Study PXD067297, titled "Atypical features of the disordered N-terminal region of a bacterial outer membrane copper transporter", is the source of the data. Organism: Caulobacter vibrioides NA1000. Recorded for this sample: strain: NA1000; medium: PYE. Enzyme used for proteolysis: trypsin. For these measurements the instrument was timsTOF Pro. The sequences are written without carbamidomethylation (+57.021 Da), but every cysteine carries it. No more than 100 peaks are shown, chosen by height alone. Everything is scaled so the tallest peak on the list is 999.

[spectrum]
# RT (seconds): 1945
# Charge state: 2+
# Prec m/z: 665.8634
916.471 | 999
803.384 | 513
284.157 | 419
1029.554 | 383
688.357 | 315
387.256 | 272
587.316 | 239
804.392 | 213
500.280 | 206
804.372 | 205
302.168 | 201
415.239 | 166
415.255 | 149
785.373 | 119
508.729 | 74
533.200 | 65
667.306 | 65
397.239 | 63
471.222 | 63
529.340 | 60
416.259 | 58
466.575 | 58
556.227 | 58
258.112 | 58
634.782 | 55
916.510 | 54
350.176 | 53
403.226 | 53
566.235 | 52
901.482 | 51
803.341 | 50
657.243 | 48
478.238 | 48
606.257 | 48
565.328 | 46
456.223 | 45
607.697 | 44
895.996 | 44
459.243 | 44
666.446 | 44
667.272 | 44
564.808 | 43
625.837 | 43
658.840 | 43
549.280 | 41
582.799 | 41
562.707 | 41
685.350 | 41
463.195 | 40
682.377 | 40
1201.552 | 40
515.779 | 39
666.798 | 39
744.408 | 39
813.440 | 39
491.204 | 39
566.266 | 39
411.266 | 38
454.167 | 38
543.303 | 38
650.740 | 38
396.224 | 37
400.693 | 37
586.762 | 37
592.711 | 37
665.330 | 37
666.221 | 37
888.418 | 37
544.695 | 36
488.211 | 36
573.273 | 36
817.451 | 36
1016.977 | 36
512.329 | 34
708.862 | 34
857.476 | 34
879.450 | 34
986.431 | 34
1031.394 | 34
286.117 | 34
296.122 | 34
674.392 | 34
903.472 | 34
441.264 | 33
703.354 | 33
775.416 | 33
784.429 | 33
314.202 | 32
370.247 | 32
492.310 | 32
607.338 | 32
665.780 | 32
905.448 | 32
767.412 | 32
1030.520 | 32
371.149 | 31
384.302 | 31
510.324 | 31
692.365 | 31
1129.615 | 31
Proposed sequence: TTVIIDTSPDLR
Certainty: 99%
PTMs: none
Theoretical neutral mass: 1329.7140 Da
Precursor error: -1.3 ppm
Intensity explained: 55%
Cleavages seen: 8 of 11
Source protein: Metal-dependent hydrolase (CCNA_01897, A0A0H3C7N9)
Organism: Caulobacter vibrioides
Termini: one end was not made by the enzyme
Stretches of unproven order: D10-R12
Fragment annotation:
ion	m/z
y3 +DLR	403.226
y4 +P	500.280
y5 +S	587.316
y6 +T	688.357
y7 +D	803.384
y8 +I	916.471
y9 +I	1029.554
y10^2 +V	564.808
b3 +TTV	302.168
b4 +I	415.255
b7 +IDT	744.408
y7-H2O	785.373
b3-H2O	284.157
b4-H2O	397.239
b5-H2O	510.324
b8-H2O	813.440
a4	387.256
internal TVI	314.202
internal VIID	441.264
b4 13C	416.259
y7 13C	804.392